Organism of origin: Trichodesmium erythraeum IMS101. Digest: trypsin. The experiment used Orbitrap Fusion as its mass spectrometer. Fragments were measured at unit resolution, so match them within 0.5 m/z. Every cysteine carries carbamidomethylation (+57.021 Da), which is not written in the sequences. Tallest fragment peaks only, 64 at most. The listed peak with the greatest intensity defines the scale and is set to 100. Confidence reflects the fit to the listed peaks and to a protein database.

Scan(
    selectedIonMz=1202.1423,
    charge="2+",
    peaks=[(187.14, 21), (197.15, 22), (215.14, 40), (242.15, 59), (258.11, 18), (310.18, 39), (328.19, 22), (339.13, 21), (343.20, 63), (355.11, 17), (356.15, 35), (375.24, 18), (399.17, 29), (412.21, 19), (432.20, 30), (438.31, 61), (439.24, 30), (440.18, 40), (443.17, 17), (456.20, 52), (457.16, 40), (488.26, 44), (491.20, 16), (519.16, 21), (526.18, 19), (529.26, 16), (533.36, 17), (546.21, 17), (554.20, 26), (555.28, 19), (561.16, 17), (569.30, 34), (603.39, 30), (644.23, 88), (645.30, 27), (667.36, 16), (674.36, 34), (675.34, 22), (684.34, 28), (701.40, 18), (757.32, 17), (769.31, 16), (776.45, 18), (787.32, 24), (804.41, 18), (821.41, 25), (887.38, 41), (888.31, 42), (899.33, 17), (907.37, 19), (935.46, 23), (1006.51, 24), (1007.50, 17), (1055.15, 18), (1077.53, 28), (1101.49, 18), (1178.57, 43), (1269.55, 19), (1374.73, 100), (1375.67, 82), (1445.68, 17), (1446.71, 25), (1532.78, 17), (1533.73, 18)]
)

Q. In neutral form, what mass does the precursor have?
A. Take the m/z, subtract 1.00728, multiply what remains by 2, and you get 2402.270 Da.

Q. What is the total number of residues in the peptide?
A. Its length is 23 residues.

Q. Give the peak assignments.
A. 187.14: a2+, 197.15: b2-H2O+, 215.14: b2+, 258.11: y2-H2O+, 310.18: b3-H2O+, 328.19: b3+, 375.24: y3+, 438.31: b4-H2O+, 456.20: b4+, 488.26: y4+, 569.30: b5+, 603.39: y5+, 674.36: y6+, 804.41: y7-NH3+, 821.41: y7+, 935.46: y8+, 1006.51: y9+, 1007.50: y9+ isotope, 1077.53: y10+, 1178.57: y11+, 1374.73: y13+, 1375.67: y13+ isotope, 1445.68: y14+, 1532.78: y15+, 1533.73: y15+ isotope

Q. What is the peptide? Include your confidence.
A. ITIQLNTSSAPVTAANFADLVEK (99%)

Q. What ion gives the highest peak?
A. The peak at m/z 1374.73 is y13+: the last 13 residues (PVTAANFADLVEK), charge 1+.

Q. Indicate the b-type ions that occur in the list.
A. b2, b3, b4 and b5.

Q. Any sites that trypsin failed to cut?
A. No site was missed.